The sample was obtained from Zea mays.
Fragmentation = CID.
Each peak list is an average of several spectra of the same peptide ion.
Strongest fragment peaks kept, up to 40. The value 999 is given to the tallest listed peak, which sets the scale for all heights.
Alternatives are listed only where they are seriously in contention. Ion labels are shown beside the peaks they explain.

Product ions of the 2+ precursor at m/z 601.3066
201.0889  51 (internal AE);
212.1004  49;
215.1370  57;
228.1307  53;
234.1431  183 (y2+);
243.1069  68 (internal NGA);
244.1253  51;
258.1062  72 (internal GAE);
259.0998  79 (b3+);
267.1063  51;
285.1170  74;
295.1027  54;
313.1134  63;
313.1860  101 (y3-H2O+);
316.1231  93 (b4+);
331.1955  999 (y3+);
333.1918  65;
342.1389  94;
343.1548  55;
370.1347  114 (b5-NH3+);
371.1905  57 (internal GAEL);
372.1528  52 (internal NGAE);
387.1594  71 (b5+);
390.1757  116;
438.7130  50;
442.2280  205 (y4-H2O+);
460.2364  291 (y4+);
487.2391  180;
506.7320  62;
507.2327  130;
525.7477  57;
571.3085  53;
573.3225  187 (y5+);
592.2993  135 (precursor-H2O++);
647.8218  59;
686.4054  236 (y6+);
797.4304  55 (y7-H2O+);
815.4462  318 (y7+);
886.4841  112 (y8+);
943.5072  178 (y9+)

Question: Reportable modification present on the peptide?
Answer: None.

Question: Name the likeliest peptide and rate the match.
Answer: GSNGAELLEPSK (confidence 99%)

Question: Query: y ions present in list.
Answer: y2, y3, y4, y5, y6, y7, y8 and y9.

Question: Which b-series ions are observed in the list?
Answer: b3, b4 and b5.